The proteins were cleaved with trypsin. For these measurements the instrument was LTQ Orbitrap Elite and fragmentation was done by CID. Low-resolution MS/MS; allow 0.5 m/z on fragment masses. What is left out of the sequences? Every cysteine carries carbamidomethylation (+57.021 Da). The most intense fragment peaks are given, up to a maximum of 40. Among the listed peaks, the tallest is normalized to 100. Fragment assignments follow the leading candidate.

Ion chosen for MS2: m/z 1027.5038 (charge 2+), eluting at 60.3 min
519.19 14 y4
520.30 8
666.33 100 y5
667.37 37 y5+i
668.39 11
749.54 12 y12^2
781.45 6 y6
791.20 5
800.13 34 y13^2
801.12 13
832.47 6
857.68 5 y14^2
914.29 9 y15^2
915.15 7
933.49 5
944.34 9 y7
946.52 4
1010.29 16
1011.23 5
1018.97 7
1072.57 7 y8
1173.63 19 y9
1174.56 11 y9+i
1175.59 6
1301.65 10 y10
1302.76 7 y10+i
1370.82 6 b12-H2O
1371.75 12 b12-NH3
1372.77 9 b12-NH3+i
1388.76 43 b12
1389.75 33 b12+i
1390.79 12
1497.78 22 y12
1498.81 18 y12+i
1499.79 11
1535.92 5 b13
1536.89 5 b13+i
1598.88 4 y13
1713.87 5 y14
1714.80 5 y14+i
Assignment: NLLDTPVKTQYDFPSCR
Confidence in the match: almost certain, 99%
PTMs: only the fixed ones | Calculated mass: 2052.9939 Da | Mass error: -0.4 ppm | Species: Homo sapiens | Order taken from the database: N1-L2, P6-V7, P14-R17